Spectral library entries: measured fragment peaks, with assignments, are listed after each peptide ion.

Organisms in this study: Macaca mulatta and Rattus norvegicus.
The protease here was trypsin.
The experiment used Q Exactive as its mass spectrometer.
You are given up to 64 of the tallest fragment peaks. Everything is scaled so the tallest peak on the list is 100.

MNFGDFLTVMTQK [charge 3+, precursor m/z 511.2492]
    110.056 : 22
    110.071 : 7
    113.060 : 6
    115.075 : 5
    117.091 : 6
    120.081 : 39 <immonium F>
    123.080 : 8
    124.081 : 17
    129.102 : 18 <y1-H2O>
    130.086 : 6 <y1-NH3>
    131.052 : 8
    131.070 : 10
    132.069 : 15
    133.086 : 100
    137.008 : 11
    146.093 : 9
    147.112 : 8 <y1>
    154.082 : 7
    155.098 : 8
    168.981 : 8
    171.149 : 8
    173.128 : 22
    175.097 : 2
    177.112 : 36
    181.096 : 7
    199.108 : 3
    201.068 : 5
    201.123 : 7
    203.120 : 2
    214.118 : 7
    221.138 : 5
    230.113 : 5
    234.123 : 6
    239.148 : 3
    240.133 : 3
    246.089 : 9 <b2>
    257.160 : 6 <y2-H2O>
    258.144 : 12 <y2-NH3>
    267.934 : 6
    275.171 : 5 <y2>
    280.165 : 5
    320.122 : 7 <int FGD>
    343.143 : 2
    376.218 : 21 <y3>
    386.953 : 6
    393.159 : 6 <b3>
    394.206 : 8
    489.247 : 8 <y4-H2O>
    490.241 : 3
    493.222 : 9
    507.259 : 35 <y4>
    543.285 : 6
    548.178 : 8 <b5-NH3>
    565.207 : 8 <b5>
    606.327 : 19 <y5>
    607.322 : 3
    642.348 : 2
    695.245 : 9 <b6-NH3>
    707.372 : 29 <y6>
    712.269 : 2 <b6>
    745.402 : 3
    760.416 : 3
    860.419 : 5
    1121.556 : 2 <y10-H2O>
Est. probability: 0.99

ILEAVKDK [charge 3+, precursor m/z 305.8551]
    69.070 : 7
    72.081 : 4 <immonium V>
    84.081 : 7 <immonium K-NH3>
    86.097 : 100 <immonium L/I>
    102.055 : 2 <immonium E>
    129.102 : 15 <y1-H2O>
    130.086 : 2 <y1-NH3>
    147.113 : 2 <y1>
    197.127 : 2
    199.180 : 4 <a2>
    215.138 : 14 <int LE-CO>
    243.133 : 8 <int LE>
    244.132 : 2
    262.139 : 6 <y2>
    314.170 : 2 <int LEA>
    336.189 : 6 <y6-H2O++>
    372.224 : 2 <y3-H2O>
    390.234 : 6 <y3>
    401.736 : 4 <y7++>
    414.233 : 3 <int AVKD>
    489.302 : 5 <y4>
    543.277 : 2
    560.338 : 16 <y5>
    671.373 : 2 <y6-H2O>
    689.381 : 9 <y6>
Est. probability: 0.99